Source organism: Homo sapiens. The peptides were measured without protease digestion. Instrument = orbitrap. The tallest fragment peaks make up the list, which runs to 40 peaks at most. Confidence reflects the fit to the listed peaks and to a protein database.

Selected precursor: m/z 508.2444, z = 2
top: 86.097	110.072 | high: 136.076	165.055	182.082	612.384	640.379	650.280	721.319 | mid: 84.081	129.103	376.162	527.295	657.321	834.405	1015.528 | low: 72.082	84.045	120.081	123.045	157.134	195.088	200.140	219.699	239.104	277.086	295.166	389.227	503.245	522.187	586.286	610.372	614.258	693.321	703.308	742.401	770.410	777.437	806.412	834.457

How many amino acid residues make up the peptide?
9 amino acid residues.

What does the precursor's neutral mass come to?
1014.474 Da, i.e. (m/z − 1.00728) × 2.

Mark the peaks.
182.082 y1
295.166 y2
200.140 b2
503.245 b5
650.280 b6
721.319 b7
834.405 b8
586.286 b6-CH4SO
657.321 b7-CH4SO
703.308 b7-H2O
770.410 b8-CH4SO
693.321 a7
806.412 a8
277.086 EM[+15.9949] internal
84.045 imm. E-H2O
84.081 imm. K-NH3
86.097 imm. L/I
136.076 imm. Y

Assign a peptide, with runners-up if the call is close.
KASSEM[+15.9949]ALY
Est. probability: 99%
Probable second peptide in the scan: RVSPSIHGY, 2+, precursor 508.27. Ions: y2 239.104, y3 376.162, b5 527.295, b6 640.379, b7 777.437, b8 834.457